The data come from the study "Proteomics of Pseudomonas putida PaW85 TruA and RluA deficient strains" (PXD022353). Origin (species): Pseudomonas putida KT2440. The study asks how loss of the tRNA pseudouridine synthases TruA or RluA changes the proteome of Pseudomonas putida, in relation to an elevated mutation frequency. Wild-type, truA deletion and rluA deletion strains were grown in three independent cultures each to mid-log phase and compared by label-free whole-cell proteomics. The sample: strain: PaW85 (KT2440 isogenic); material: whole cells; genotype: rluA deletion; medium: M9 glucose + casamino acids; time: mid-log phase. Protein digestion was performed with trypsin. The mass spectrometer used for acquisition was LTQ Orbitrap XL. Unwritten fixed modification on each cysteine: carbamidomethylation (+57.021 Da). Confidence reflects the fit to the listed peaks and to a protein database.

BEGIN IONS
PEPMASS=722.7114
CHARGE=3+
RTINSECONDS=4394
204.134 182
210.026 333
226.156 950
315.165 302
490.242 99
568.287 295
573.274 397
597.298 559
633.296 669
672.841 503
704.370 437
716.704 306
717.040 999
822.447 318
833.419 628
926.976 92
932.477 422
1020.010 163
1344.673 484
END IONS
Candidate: KADGPQPKPTDVVTVHYEGK
Assignment confidence: 0.90
Error: +0.3 ppm
Share of listed intensity explained: 81%
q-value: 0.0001
From protein: Peptidyl-prolyl cis-trans isomerase (fklB-II, Q88M60)
Residues: 134-153
Organism: Pseudomonas putida
Order taken from the database: K1-D3, G4-Q6, P7-K8, P9-D11, T14-V15, H16-E18, G19-K20
Assigned peaks: y2 +GK at 204.13 | y5 +HYE at 633.30 | y7 +TV at 833.42 | y8 +V at 932.48 | y12 at 1344.67 | y12^2 at 672.84 | b3 +KAD at 315.17 | b6 +GPQ at 597.30 | b8 +PK at 822.45 | b11^2 +PTD at 568.29 | p-H2O^3 at 716.70 | p-NH3^3 at 717.04 | int PK at 226.16